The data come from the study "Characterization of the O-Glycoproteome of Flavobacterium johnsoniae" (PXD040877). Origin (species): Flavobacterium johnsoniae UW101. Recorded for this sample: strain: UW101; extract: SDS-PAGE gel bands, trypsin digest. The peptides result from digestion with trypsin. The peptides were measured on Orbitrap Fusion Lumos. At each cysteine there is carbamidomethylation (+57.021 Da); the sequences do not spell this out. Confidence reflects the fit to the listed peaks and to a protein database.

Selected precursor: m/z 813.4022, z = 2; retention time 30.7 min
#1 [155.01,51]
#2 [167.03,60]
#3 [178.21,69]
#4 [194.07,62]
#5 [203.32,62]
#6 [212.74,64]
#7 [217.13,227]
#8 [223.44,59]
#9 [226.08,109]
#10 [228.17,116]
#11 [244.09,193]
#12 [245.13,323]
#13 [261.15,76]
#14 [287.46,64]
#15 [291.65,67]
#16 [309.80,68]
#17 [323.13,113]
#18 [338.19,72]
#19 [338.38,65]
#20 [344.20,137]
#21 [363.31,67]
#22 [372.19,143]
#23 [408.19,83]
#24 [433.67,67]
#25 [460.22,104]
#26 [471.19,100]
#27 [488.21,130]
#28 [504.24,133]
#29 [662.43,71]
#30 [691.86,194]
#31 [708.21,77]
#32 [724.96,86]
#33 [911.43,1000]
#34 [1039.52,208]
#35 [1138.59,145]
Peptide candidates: {"ENPFVKPFYDQNK": "confident"}
Elemental formula: C76H108N18O22
Calculated mass: 1624.7886 Da
Share of listed intensity explained: 76%
Bond coverage: 6 of 12
Protein match: Uncharacterized protein (Fjoh_0601, A5FMD1)
Residues: 1174-1186
Taxon: Flavobacterium johnsoniae
Order not shown by the fragments: E1-N2, P3-F4, P7-Y9, D10-Q11, N12-K13
Fragment annotation: internal PF-CO (217.13) | b2-H2O (226.08) | internal VK (228.17) | b2 (244.09) | internal PF (245.13) | y2 (261.15) | b3-H2O (323.13) | internal PFV (344.20) | y3-NH3 (372.19) | internal PFY (408.19) | a4 (460.22) | b4-NH3 (471.19) | b4 (488.21) | y4 (504.24) | y11²⁺ (691.86) | y7 (911.43) | y8 (1039.52) | y9 (1138.59)